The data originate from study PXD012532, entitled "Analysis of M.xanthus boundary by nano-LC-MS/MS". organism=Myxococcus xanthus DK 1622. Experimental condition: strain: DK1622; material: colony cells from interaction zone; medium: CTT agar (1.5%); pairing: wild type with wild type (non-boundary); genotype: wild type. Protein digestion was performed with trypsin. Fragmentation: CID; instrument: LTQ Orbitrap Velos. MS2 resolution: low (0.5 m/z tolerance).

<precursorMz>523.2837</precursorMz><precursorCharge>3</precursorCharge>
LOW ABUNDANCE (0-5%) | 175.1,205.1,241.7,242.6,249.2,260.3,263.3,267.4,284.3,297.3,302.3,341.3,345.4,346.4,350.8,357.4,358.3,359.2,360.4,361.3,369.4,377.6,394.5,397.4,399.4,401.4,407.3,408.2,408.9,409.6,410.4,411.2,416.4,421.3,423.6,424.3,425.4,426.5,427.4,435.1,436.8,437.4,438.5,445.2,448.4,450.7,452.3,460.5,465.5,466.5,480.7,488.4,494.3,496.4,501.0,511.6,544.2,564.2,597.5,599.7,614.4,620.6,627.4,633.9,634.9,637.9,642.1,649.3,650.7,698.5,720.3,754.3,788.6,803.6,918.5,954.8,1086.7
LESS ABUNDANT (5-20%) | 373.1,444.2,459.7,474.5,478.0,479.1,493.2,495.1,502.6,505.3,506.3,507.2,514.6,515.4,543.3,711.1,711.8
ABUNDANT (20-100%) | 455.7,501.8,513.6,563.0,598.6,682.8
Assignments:
ion	m/z
y3	373.1
y6	614.4
b8++	478.0
b9++	506.3
b11++ or y11++	598.6
Leading candidate: EIEVWSLPGAIPEK - very weak, 35%; else EIEVWSLPGIAPEK - very weak, 5%